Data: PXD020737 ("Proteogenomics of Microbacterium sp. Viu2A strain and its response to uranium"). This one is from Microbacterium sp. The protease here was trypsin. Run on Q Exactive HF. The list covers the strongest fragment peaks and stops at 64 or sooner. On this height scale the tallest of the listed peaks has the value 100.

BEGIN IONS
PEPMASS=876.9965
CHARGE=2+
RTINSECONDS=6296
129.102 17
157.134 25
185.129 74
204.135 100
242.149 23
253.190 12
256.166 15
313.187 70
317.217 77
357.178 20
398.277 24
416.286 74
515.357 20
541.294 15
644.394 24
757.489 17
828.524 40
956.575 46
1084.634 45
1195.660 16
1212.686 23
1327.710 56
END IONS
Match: ALAGLDQQQALEVVLGK
Est. probability: 0.99
Monoisotopic mass: 1751.9781 Da
Bonds covered: 14 of 16
Stretches of unproven order: A1-L2, G16-K17
Identified fragments: 129.10 = y1-18 | 157.13 = a2 | 185.13 = b2 | 204.14 = y2 | 242.15 = int LAG | 256.17 = b3 | 313.19 = b4 | 317.22 = y3 | 357.18 = int LDQ | 398.28 = y4-18 | 416.29 = y4 | 515.36 = y5 | 541.29 = b6 | 644.39 = y6 | 757.49 = y7 | 828.52 = y8 | 956.58 = y9 | 1084.63 = y10 | 1195.66 = y11-17 | 1212.69 = y11 | 1327.71 = y12